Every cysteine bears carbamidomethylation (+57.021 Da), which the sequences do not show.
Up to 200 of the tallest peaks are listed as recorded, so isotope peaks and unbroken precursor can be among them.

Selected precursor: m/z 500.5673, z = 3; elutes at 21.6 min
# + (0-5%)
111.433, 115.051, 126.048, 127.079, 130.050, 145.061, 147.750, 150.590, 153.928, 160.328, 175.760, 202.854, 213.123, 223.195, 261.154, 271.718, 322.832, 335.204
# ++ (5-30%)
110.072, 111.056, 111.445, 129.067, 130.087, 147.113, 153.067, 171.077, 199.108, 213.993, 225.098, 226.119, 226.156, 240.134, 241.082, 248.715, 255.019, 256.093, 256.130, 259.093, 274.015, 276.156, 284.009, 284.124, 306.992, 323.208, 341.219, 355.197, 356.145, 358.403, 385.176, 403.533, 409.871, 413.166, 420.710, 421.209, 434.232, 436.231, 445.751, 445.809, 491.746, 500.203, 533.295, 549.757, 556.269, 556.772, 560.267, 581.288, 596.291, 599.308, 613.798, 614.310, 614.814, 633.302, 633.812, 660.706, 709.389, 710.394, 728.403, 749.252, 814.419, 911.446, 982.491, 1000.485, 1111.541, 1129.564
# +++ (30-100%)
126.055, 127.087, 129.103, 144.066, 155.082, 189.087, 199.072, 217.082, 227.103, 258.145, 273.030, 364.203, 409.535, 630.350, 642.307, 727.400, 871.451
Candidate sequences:
* DTGPEEGSPPKEEK | 0.99
Mods: none; Calculated monoisotopic mass: 1498.6787 Da; Explained intensity: 63%; Backbone bonds with an ion: 10 of 13; From protein: Trans-Golgi network integral membrane protein 2 (TGOLN2, O43493); Measured neutral mass: 1498.680 Da; Order not fixed by the main ion series: D1-T2, P4-E5, K11-E12
Labelled peaks: 147.113 y1 | 276.156 y2 | 533.295 y4 | 630.350 y5 | 727.400 y6 | 364.203 y6^2+ | 814.419 y7 | 871.451 y8 | 436.231 y8^2+ | 1000.485 y9 | 613.798 y11^2+ | 409.535 y11^3+ | 642.307 y12^2+ | 217.082 b2 | 129.103 y1-18 | 130.087 y1-17 | 258.145 y2-18 | 709.389 y6-18 | 355.197 y6-18^2+ | 982.491 y9-18 | 491.746 y9-18^2+ | 1111.541 y10-18 | 556.269 y10-18^2+ | 633.302 y12-18^2+ | 199.072 b2-18 | 256.093 b3-18 | 189.087 a2 | 127.087 internal GP-28 | 145.061 internal GS | 155.082 internal GP | 199.108 internal PE-28 | 226.156 internal PK | 227.103 internal PE | 241.082 internal EE-18 | 256.130 internal TGP | 259.093 internal EE | 284.124 internal GPE | 323.208 internal PPK | 356.145 internal PEE | 413.166 internal GPEE | 500.203 internal PEEGS | 409.871 y11^3+ isotope | 556.772 y10-18^2+ isotope | 710.394 y6-18 isotope | 728.403 y6 isotope

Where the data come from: The sample originates from Homo sapiens. Spectra were acquired by HCD fragmentation.